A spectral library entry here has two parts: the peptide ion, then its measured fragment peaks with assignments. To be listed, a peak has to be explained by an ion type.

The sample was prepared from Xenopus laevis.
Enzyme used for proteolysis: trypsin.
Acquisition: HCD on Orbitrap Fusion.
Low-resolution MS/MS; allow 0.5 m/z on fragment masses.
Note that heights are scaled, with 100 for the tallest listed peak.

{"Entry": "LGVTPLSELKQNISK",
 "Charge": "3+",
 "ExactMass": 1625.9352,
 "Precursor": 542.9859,
 "mzs": [129.2,171.2,234.1,353.2,371.2,419.6,524.0,580.3,628.9,679.5,717.4,757.6,959.5,1029.5,1046.5,1047.5,1159.8,1256.7,1257.6],
 "intensities": [26,21,17,7,10,9,13,38,100,51,9,21,5,3,25,13,5,15,10],
 "label": ["y1-H2O+","b2+","y2+","b4-H2O+","b4+","y11+++","y9++","y10++","y11++","y12++","y6+","y14++","y8+","y9-NH3+","y9+","y9+ iso1","y10+","y11+","y11+ iso1"]}
Estimated confidence: 99%

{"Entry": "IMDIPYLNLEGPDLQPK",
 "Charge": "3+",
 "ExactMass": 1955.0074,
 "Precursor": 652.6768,
 "mzs": [129.1,136.1,217.2,244.2,355.2,360.1,473.3,485.1,570.3,697.3,733.3,754.4,755.4,847.4,883.4,884.4,960.4,996.5,997.4,1056.5,1110.5,1111.6],
 "intensities": [36,61,61,68,52,88,24,29,22,37,20,100,36,18,55,19,13,31,21,11,20,12],
 "label": ["y1-H2O+","immonium Y","a2+","y2+","y3-NH3+","b3+","b4+","y4+","b5+","y6+","b6+","y7+","y7+ iso1","y15-H2O++","y8+","y8+ iso1","b8+","y9+","y9+ iso1","b9-NH3+","y10+","y10+ iso1"]}
Estimated confidence: 99%